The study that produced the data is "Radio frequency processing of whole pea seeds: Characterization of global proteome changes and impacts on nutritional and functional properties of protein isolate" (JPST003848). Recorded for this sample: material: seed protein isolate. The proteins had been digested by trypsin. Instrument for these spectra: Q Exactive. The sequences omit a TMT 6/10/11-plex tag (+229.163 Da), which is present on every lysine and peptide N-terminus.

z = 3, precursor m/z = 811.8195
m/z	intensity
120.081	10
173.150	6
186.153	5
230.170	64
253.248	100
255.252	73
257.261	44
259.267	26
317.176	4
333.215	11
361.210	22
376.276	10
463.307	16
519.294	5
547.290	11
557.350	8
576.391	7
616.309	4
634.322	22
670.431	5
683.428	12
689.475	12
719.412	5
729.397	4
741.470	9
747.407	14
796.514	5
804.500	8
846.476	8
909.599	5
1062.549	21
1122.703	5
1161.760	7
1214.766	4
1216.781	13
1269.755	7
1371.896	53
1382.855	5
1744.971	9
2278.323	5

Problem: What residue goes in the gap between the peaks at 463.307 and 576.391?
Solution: The gap comes to 113.084. The residue that fits is leucine or isoleucine (L/I), residue mass 113.084.

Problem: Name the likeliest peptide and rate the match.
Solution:
* MWSIVTDPIKDLISK: high, 99%

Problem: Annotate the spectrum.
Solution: 230.17 [tag ion] | 333.22 [a1] | 361.21 [b1] | 376.28 [y1] | 463.31 [y2] | 519.29 [a2] | 547.29 [b2] | 576.39 [y3] | 616.31 [b3-H2O] | 634.32 [b3] | 683.43 [internal-DPIK] | 689.48 [y4] | 719.41 [a4] | 729.40 [b4-H2O] | 747.41 [b4] | 796.51 [internal-PIKDL] | 804.50 [y5] | 846.48 [b5] | 909.60 [internal-PIKDLI] | 1062.55 [b7] | 1161.76 [y6] | 1371.90 [y8] | 1744.97 [b11]

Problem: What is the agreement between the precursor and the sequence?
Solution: With a calculated m/z of 811.8180, the error comes to +1.9 ppm.

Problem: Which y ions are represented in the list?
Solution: y1, y2, y3, y4, y5, y6 and y8.

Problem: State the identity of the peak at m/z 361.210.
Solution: At m/z 361.210: b1, corresponding to the first residue (M), charge 1+.

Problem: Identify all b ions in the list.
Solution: b1, b2, b3, b4, b5, b7 and b11.